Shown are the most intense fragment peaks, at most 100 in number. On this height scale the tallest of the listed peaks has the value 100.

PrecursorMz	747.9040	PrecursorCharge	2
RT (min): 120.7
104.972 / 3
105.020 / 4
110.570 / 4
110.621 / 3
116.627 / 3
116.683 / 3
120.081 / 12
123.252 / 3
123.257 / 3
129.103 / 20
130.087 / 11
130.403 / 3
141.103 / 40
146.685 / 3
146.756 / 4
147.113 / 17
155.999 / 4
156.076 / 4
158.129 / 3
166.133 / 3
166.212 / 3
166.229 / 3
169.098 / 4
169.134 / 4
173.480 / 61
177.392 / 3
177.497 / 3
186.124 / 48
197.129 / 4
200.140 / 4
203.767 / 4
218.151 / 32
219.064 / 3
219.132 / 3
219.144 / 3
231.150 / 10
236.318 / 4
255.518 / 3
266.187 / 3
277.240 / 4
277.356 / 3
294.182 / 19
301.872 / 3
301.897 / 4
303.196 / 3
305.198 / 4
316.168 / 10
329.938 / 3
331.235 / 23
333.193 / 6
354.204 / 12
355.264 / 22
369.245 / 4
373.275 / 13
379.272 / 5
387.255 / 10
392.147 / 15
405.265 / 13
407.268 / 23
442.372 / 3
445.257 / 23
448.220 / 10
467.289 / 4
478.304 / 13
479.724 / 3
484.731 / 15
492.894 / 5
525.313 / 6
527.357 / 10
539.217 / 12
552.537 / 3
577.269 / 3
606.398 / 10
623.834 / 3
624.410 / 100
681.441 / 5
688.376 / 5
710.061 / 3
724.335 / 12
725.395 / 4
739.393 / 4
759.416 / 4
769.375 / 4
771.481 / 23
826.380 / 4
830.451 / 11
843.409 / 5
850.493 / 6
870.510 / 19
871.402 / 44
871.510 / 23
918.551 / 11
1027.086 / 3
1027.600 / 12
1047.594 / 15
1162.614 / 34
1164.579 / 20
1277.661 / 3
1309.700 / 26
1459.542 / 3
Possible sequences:
  [Carbamidomethyl]-KFDEFFPPVIAK (55%)
  K[Carbamidomethyl]FDEFFPPVIAK (35%)
Protein match: Sulfite reductase, dissimilatory-type subunit beta (dsvB, P45575) | Organism: Nitratidesulfovibrio vulgaris | Observed mass: 1493.793 Da
Peak annotations, taking the likeliest candidate:
624.410	y6
186.124	b1
871.402	b6
1162.614	y10
218.151	y2
771.481	y7
407.268	int PPVI
331.235	y3
129.103	y1-H2O
1164.579	b9
294.182	int PPV
147.113	y1
484.731	b7(2+)
1047.594	y9
392.147	int FDE
478.304	int PPVIA
120.081	immonium F
724.335	b5
539.217	int FDEF
918.551	y8
130.087	y1-NH3
527.357	y5
448.220	b3
316.168	b2-NH3
333.193	b2
843.409	a6
739.393	p-NH3(2+)
169.134	int PV-CO
200.140	y2-H2O
305.198	a2
197.129	int PV
577.269	b4
1277.661	b10
158.129	a1

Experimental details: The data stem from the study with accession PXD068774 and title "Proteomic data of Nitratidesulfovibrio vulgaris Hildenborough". Sample species: Nitratidesulfovibrio vulgaris str. Hildenborough. Recorded for this sample: strain: Hildenborough DSM 644; material: whole cell pellet; treatment: no sulfamethoxazole; dose: 0 µM; medium: hydrogen, acetate, sulfate; time: day 31, late stationary phase; extract: tryptic digest of crude extract. Digestion enzyme: trypsin. Acquisition: HCD on Orbitrap Fusion.